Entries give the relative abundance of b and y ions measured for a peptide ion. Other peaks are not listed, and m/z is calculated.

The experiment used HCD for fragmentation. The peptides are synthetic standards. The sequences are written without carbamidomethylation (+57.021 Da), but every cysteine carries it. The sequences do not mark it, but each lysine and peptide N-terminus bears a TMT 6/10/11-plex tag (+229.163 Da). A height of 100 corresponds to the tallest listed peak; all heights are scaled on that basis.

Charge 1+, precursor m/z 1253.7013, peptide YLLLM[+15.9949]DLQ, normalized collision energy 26
393.234 | 16.0 = b1
506.318 | 37.0 = b2
522.223 | 3.0 = y4
619.402 | 75.0 = b3
635.307 | 3.0 = y5
732.486 | 91.0 = b4
748.391 | 3.0 = y6
861.475 | 7.0 = y7
879.521 | 36.0 = b5
994.548 | 100.0 = b6
1107.632 | 95.0 = b7

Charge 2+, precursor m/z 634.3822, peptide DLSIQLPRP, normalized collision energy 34
116.071 | 14.0 = y1
345.197 | 70.0 = b1
369.224 | 24.0 = y3
458.281 | 20.0 = b2
482.309 | 8.0 = y4
545.313 | 30.0 = b3
576.851 | 100.0 = b8^2
610.367 | 12.0 = y5
658.397 | 27.0 = b4
723.451 | 11.0 = y6
786.456 | 77.0 = b5
810.483 | 26.0 = y7
899.540 | 65.0 = b6
923.567 | 47.0 = y8

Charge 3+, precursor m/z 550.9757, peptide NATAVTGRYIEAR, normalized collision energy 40
175.119 | 62.0 = y1
246.156 | 100.0 = y2
344.213 | 18.0 = b1
375.199 | 9.0 = y3
404.227 | 1.0 = y6^2
415.250 | 17.0 = b2
432.738 | 3.0 = y7^2
483.262 | 4.0 = y8^2
488.283 | 12.0 = y4
500.790 | 18.0 = b8^2
516.298 | 33.0 = b3
532.796 | 2.0 = y9^2
568.315 | 10.0 = y10^2
582.322 | 7.0 = b9^2
587.335 | 67.0 = b4
618.838 | 4.0 = y11^2
638.864 | 10.0 = b10^2
651.346 | 25.0 = y5
654.357 | 6.0 = y12^2
686.403 | 22.0 = b5
703.385 | 36.0 = b11^2
738.904 | 8.0 = b12^2
787.451 | 5.0 = b6
844.473 | 4.0 = b7
864.469 | 1.0 = y7
965.516 | 2.0 = y8
1064.585 | 1.0 = y9
1135.622 | 1.0 = y10

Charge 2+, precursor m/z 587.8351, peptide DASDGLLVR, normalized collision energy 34
175.119 | 69.2 = y1
345.197 | 23.1 = b1
557.377 | 100.0 = y5
618.293 | 76.9 = b4
675.315 | 15.4 = b5
788.399 | 30.8 = b6
830.473 | 15.4 = y8
901.483 | 23.1 = b7
1000.551 | 7.7 = b8

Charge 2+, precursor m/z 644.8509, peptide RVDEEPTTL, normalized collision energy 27
132.102 | 5.0 = y1
233.150 | 37.0 = y2
365.208 | 8.0 = b4^2
386.271 | 4.0 = b1
429.730 | 51.0 = b5^2
431.250 | 48.0 = y4
478.256 | 23.0 = b6^2
528.780 | 49.0 = b7^2
560.293 | 8.0 = y5
579.304 | 100.0 = b8^2
600.367 | 35.0 = b3
689.335 | 9.0 = y6
729.409 | 10.0 = b4
858.452 | 37.0 = b5
1056.552 | 21.0 = b7
1157.600 | 2.0 = b8

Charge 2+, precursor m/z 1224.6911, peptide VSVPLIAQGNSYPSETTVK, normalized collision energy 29
329.239 | 21.1 = b1
376.276 | 36.8 = y1
416.271 | 42.1 = b2
475.344 | 10.5 = y2
515.339 | 100.0 = b3
576.392 | 10.5 = y3
677.440 | 15.8 = y4
725.476 | 26.3 = b5
838.560 | 31.6 = b6
909.597 | 15.8 = b7
990.567 | 57.9 = y7
1037.656 | 10.5 = b8
1153.630 | 10.5 = y8
1208.720 | 5.3 = b10
1240.662 | 10.5 = y9
1295.752 | 5.3 = b11
1411.727 | 15.8 = y11
1458.815 | 10.5 = b12
1539.785 | 5.3 = y12
1610.822 | 15.8 = y13

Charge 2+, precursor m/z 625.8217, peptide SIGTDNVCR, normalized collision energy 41
175.119 | 51.0 = y1
317.202 | 47.0 = b1
335.150 | 11.0 = y2
430.286 | 21.0 = b2
434.218 | 7.0 = y3
487.308 | 18.0 = b3
548.261 | 100.0 = y4
588.355 | 16.0 = b4
663.288 | 7.0 = y5
703.382 | 84.0 = b5
764.336 | 4.0 = y6
817.425 | 81.0 = b6
821.357 | 26.0 = y7
916.494 | 13.0 = b7
934.441 | 18.0 = y8

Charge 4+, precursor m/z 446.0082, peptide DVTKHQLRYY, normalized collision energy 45
182.081 | 10.0 = y1
345.145 | 8.0 = y2
345.197 | 100.0 = b1
347.215 | 3.0 = b5^3
389.901 | 3.0 = b6^3
440.227 | 2.0 = y6^2
444.266 | 33.0 = b2
451.789 | 68.0 = b4^2
501.246 | 6.0 = y3
520.319 | 11.0 = b5^2
545.313 | 15.0 = b3
584.348 | 2.0 = b6^2
614.330 | 16.0 = y4
618.856 | 2.0 = y7^2
742.388 | 17.0 = y5
879.447 | 3.0 = y6

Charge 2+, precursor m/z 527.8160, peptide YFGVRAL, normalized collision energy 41
132.102 | 14.0 = y1
203.139 | 8.0 = y2
359.240 | 4.0 = y3
393.234 | 32.0 = b1
426.750 | 17.0 = b5^2
458.309 | 2.0 = y4
462.269 | 4.0 = b6^2
540.302 | 26.0 = b2
597.323 | 100.0 = b3
662.398 | 24.0 = y6
696.392 | 36.0 = b4

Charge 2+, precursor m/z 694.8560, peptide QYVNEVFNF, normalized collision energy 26
166.086 | 4.0 = y1
280.129 | 21.0 = y2
358.229 | 3.0 = b1
427.198 | 8.0 = y3
521.292 | 5.0 = b2
620.361 | 18.0 = b3
734.403 | 11.0 = b4
863.446 | 76.0 = b5
962.514 | 100.0 = b6
1109.583 | 48.0 = b7
1223.626 | 4.0 = b8

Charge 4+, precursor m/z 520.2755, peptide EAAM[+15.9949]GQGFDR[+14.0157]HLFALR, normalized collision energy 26
175.119 | 5.0 = y1
309.528 | 4.0 = y7^3
310.200 | 4.0 = y5^2
415.900 | 4.0 = y10^3
430.250 | 12.0 = b2
458.586 | 4.0 = y11^3
463.788 | 6.0 = y7^2
477.593 | 12.0 = y12^3
487.237 | 5.0 = b11^3
501.287 | 76.0 = b3
506.309 | 13.0 = y4
521.301 | 34.0 = y8^2
524.931 | 6.0 = b12^3
526.605 | 11.0 = y13^3
573.954 | 2.0 = b13^3
594.835 | 12.0 = y9^2
619.393 | 3.0 = y5
623.346 | 100.0 = y10^2
648.322 | 13.0 = b4
661.822 | 1.0 = b10^2
687.375 | 13.0 = y11^2
705.344 | 6.0 = b5
715.886 | 49.0 = y12^2
730.351 | 7.0 = b11^2
789.404 | 3.0 = y13^2

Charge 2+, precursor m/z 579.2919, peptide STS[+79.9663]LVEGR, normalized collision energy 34
175.119 | 100.0 = y1
232.140 | 73.0 = y2
317.202 | 10.0 = b1
361.183 | 14.0 = y3
418.250 | 4.0 = b2
460.251 | 6.0 = y4
573.336 | 15.0 = y5
797.401 | 4.0 = b5
926.443 | 4.0 = b6

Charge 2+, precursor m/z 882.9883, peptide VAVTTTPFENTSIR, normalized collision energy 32
175.119 | 39.0 = y1
288.203 | 6.0 = y2
329.239 | 97.0 = b1
375.235 | 6.0 = y3
400.276 | 100.0 = b2
476.283 | 6.0 = y4
499.344 | 77.0 = b3
590.326 | 35.0 = y5
600.392 | 35.0 = b4
701.440 | 26.0 = b5
719.368 | 4.0 = y6
802.487 | 52.0 = b6
866.437 | 3.0 = y7
963.489 | 58.0 = y8
1046.608 | 8.0 = b8
1064.537 | 21.0 = y9
1165.585 | 32.0 = y10
1175.651 | 14.0 = b9
1266.632 | 70.0 = y11
1289.694 | 4.0 = b10
1365.701 | 35.0 = y12
1390.742 | 3.0 = b11
1436.738 | 78.0 = y13
1477.774 | 4.0 = b12

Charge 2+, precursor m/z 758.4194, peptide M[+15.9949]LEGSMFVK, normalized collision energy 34
376.276 | 100.0 = y1
377.206 | 29.0 = b1
475.344 | 35.0 = y2
490.290 | 10.0 = b2
619.332 | 17.0 = b3
622.413 | 26.0 = y3
753.453 | 19.0 = y4
763.386 | 5.0 = b5
840.485 | 9.0 = y5
894.426 | 5.0 = b6
897.507 | 44.0 = y6
1026.549 | 19.0 = y7
1041.495 | 7.0 = b7
1139.633 | 19.0 = y8